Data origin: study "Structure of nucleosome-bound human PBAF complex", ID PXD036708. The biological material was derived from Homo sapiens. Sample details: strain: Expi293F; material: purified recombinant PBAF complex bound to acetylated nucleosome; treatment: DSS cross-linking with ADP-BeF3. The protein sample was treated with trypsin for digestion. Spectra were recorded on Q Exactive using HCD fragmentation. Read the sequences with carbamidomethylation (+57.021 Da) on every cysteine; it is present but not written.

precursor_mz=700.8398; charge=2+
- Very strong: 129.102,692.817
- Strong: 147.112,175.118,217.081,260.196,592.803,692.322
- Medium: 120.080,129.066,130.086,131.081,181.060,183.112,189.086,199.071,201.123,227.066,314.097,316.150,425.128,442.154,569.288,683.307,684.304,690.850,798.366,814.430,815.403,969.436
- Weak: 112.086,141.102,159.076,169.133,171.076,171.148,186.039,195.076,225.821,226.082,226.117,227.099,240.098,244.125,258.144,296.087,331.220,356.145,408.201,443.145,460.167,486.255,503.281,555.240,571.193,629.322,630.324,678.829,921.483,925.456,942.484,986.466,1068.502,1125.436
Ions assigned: 175.12 -> y1+, 331.22 -> y2+, 815.40 -> y6+, 408.20 -> y6++, 986.47 -> y8+, 592.80 -> y10++, 217.08 -> b2+, 316.15 -> b3+, 798.37 -> y6-NH3+, 969.44 -> y8-NH3+, 1068.50 -> y9-NH3+, 199.07 -> b2-H2O+, 189.09 -> a2+, 692.32 -> precursor-NH3++, 356.15 -> int(PEE), 112.09 -> immonium R-NH3
Call: TDVVGNPEEERR
ID confidence: 99%
Other possibilities: none
Modifications: none | Precursor mass error: -2.9 ppm | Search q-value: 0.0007 | Precursor neutral mass: 1399.665 Da | Peptide ends: one end was not made by the enzyme